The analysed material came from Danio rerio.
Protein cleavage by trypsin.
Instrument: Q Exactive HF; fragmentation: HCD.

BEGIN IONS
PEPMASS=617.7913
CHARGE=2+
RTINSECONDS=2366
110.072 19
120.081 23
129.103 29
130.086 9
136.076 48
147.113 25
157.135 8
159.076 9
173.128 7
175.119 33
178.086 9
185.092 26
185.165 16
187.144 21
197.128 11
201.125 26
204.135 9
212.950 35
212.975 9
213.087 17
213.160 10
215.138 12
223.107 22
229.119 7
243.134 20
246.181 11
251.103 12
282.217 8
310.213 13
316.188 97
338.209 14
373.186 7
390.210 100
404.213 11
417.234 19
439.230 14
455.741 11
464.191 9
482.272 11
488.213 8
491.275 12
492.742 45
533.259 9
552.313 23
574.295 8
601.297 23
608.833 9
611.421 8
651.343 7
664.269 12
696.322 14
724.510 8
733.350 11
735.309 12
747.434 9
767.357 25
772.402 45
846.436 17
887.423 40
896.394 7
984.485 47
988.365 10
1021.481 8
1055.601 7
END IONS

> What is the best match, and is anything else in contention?
YSPDGYLYTR
Match confidence: firm

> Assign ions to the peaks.
y1 (175.119), y3 (439.230), y4 (552.313), y6 (772.402), y7 (887.423), y8 (984.485), y8^2 (492.742), b2 (251.103), a2 (223.107), immonium Y (136.076)

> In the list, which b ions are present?
b2.

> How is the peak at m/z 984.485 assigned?
The ion y8 gives the peak at m/z 984.485; it corresponds to the last 8 residues (PDGYLYTR), charge 1+.

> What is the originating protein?
Xanthine dehydrogenase/oxidase (xdh, E7F022), residues 1235 to 1244.

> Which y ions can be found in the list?
y1, y3, y4, y6, y7 and y8.